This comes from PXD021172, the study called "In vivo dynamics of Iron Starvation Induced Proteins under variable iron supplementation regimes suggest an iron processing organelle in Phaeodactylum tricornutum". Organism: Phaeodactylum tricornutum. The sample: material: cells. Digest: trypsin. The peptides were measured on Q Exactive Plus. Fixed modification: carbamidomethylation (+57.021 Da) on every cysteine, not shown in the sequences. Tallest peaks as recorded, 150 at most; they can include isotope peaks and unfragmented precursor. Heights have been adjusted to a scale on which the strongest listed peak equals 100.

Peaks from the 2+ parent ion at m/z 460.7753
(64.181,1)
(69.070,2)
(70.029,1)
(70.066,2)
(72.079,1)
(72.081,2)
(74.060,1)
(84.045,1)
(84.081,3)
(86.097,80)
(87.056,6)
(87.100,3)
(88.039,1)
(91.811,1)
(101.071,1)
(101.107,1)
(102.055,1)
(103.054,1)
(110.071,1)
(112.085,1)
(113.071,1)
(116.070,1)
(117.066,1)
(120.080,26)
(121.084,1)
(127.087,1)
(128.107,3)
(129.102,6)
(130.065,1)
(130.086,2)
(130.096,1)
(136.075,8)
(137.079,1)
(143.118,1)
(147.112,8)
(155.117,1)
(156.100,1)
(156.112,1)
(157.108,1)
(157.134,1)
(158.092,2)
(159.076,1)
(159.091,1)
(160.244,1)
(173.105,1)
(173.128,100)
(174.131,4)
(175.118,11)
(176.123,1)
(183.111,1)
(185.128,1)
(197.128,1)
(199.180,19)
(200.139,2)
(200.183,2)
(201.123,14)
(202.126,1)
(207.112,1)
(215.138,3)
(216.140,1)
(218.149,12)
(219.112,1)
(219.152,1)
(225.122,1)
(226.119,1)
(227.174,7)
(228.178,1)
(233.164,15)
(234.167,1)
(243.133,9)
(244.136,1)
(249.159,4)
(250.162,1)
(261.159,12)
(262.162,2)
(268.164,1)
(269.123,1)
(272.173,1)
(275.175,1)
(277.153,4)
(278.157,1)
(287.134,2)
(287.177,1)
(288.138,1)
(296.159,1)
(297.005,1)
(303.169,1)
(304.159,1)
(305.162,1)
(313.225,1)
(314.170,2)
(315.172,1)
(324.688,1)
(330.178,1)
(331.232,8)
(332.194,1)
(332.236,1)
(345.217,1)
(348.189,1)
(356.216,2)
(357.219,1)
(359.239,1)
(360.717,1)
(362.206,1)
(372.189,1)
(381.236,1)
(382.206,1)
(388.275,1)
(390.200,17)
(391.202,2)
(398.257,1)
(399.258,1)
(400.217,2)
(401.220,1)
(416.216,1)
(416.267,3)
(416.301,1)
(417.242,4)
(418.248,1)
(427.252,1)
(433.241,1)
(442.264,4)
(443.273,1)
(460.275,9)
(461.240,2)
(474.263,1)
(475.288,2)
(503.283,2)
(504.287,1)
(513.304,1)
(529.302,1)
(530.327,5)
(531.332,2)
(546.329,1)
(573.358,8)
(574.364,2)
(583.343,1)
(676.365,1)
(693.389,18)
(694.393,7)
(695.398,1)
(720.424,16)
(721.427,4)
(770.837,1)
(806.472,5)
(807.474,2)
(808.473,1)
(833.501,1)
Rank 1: SLFIEIAK
Posterior probability: 99%
Alternatives: none close
Chemical formula: C44H73N9O12; Theoretical neutral mass: 919.5379 Da; Mass error: -2.0 ppm; Intensity explained: 70%; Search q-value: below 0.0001; Organism: Phaeodactylum tricornutum; Measured neutral mass: 919.536 Da; Residues the ladder does not order: I4-E5
Explained peaks: 147.112 is y_1 | 218.149 is y_2 | 331.232 is y_3 | 573.358 is y_5 | 720.424 is y_6 | 360.717 is y_6 2+ | 833.501 is y_7 | 201.123 is b_2 | 348.189 is b_3 | 129.102 is y_1-H2O | 130.086 is y_1-NH3 | 200.139 is y_2-H2O | 442.264 is y_4-H2O | 183.111 is b_2-H2O | 330.178 is b_3-H2O | 173.128 is a_2 | 157.134 is internal IA-CO | 185.128 is internal IA | 215.138 is internal IE-CO | 225.122 is internal IE-H2O | 233.164 is internal LF-CO | 243.133 is internal IE | 261.159 is internal LF | 296.159 is internal EIA-H2O | 314.170 is internal EIA | 356.216 is internal IEI | 372.189 is internal FIE-H2O | 390.200 is internal FIE | 427.252 is internal IEIA | 503.283 is internal LFIE | 84.045 is imm. E-H2O | 84.081 is imm. K-NH3 | 86.097 is imm. L/I | 101.107 is imm. K | 102.055 is imm. E | 120.080 is imm. F | 87.100 is imm. L/I M+1 | 121.084 is imm. F M+1 | 174.131 is a_2 M+1 | 202.126 is b_2 M+1 | 216.140 is internal IE-CO M+1 | 219.152 is y_2 M+1 | 234.167 is internal LF-CO M+1 | 244.136 is internal IE M+1 | 262.162 is internal LF M+1 | 315.172 is internal EIA M+1 | 332.236 is y_3 M+1 | 357.219 is internal IEI M+1 | 391.202 is internal FIE M+1 | 504.287 is internal LFIE M+1 | 574.364 is y_5 M+1 | 721.427 is y_6 M+1